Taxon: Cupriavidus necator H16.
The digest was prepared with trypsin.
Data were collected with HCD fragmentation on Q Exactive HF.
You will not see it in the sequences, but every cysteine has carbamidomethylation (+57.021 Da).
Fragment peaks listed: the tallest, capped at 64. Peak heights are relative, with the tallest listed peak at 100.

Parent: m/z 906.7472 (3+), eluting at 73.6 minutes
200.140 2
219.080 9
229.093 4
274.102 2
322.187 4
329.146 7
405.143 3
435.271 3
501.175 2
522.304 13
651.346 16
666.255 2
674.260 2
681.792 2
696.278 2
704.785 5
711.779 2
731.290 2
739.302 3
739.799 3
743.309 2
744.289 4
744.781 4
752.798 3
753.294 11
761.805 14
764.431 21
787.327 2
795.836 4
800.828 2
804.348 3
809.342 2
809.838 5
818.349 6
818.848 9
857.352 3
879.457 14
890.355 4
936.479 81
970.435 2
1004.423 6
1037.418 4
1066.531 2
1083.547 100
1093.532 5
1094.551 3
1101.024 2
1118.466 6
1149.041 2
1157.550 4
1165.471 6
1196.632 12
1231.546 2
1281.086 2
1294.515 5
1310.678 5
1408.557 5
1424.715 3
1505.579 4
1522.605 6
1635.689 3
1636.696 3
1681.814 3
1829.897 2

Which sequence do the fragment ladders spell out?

The precursor's neutral mass is 2717.220 Da, given m/z 906.7472 and charge 3+.

The y ions, taken from the C-terminus, build up from water plus a proton (19.018):
y2 322.187: +303.169 = a mass that would fit F + R
y3 435.271: +113.084 = L/I
y4 522.304: +87.033 = S
y5 651.346: +129.042 = E
y6 764.431: +113.085 = L/I
y7 879.457: +115.026 = D
y8 936.479: +57.022 = G
y9 1083.547: +147.068 = F
y10 1196.632: +113.085 = L/I
y11 1310.678: +114.046 = N
y12 1424.715: +114.037 = N
y(n) 1681.814: +257.099 = a mass that would fit A + W, or C(+57.02) + P, or E + Q
Remainder from the last y ion to MH+: 1036.41 = an unassigned stretch

b series, reading in from the N-terminus, initial value a proton (1.007):
b(n) 274.102: +273.095 = a mass that would fit C(+57.02) + L/I, or S + W
b(n) 405.143: +131.041 = M
b(n) 666.255: +261.112 = a mass that would fit F + N
b(n) 753.294: +87.039 = S
b(n) 890.355: +137.061 = H
b(n) 1037.418: +147.063 = F
b(n) 1165.471: +128.053 = a mass that would fit Q, or A + G
b(n) 1294.515: +129.044 = E
b(n) 1408.557: +114.042 = N
b(n) 1522.605: +114.048 = N
b(n) 1635.689: +113.084 = L/I

These singly charged ions give only part of the sequence: {273.095}M{261.112}SHF{128.053}ENNLFGDLESL{303.169}. Any L could be I.

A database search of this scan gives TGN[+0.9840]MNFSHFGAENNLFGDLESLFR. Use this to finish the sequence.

TGN[+0.9840] weighs 273.096, for the gap of 273.095.
NF weighs 261.111, for the gap of 261.112.
GA weighs 128.059, for the gap of 128.053.
FR weighs 303.170, for the gap of 303.169.
Total: 2717.218 Da calculated, 2717.220 Da from the precursor.

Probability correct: 95%
Ion assignments:
229.093	internal NN
274.102	b3
322.187	y2
405.143	b4
435.271	y3
501.175	b5-H2O
522.304	y4
651.346	y5
666.255	b6
704.785	b13++
752.798	b14-H2O++
753.294	b7
761.805	b14++
764.431	y6
809.342	b15-H2O++
809.838	b15-NH3++
818.349	b15++
818.848	b15++ isotope
879.457	y7
890.355	b8
936.479	y8
1037.418	b9
1066.531	y9-NH3
1083.547	y9
1149.041	y20-NH3++
1157.550	y20++
1165.471	b11
1196.632	y10
1294.515	b12
1310.678	y11
1408.557	b13
1424.715	y12
1505.579	b14-NH3
1522.605	b14
1635.689	b15
1636.696	b15 isotope
1681.814	y15